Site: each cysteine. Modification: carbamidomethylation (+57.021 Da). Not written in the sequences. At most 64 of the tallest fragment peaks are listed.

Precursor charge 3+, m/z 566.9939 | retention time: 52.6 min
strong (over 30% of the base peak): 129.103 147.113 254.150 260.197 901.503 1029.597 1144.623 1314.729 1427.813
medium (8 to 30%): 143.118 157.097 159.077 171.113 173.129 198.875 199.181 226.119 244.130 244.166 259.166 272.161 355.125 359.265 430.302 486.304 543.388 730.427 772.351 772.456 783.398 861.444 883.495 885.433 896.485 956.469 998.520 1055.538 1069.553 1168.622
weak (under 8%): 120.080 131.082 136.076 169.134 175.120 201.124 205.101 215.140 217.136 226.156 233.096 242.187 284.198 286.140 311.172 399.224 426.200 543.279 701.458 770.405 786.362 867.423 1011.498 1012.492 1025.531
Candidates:
- ASIIGIDKENDLAVLK - 0.99
Formula: C75H131N19O25
Monoisotopic mass: 1697.9564 Da
Precursor error: +2.1 ppm
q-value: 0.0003
Neutral mass: 1697.960 Da
Order taken from the database: A1-S2, G5-I6, N10-D11
Peak labels:
mz,ion
147.11,y1
260.20,y2
359.27,y3
430.30,y4
543.39,y5
772.46,y7
901.50,y8
1029.60,y9
1144.62,y10
1314.73,y12
1427.81,y13
159.08,b2
272.16,b3
129.10,y1-H2O
242.19,y2-H2O
883.50,y8-H2O
254.15,b3-H2O
131.08,a2
244.17,a3
143.12,int IG-CO
171.11,int IG
173.13,int SI-CO
201.12,int SI
244.13,int DK
284.20,int IIG
286.14,int GID
399.22,int IGID

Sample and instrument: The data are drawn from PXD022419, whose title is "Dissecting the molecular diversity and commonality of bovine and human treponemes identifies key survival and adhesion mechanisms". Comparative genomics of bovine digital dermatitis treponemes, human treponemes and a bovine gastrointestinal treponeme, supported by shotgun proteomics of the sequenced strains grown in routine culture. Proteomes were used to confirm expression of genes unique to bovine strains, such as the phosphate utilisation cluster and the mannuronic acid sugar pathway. Experimental condition: organism: Treponema phagedenis; material: cell pellet. Proteins were digested with trypsin. Acquired on Q Exactive.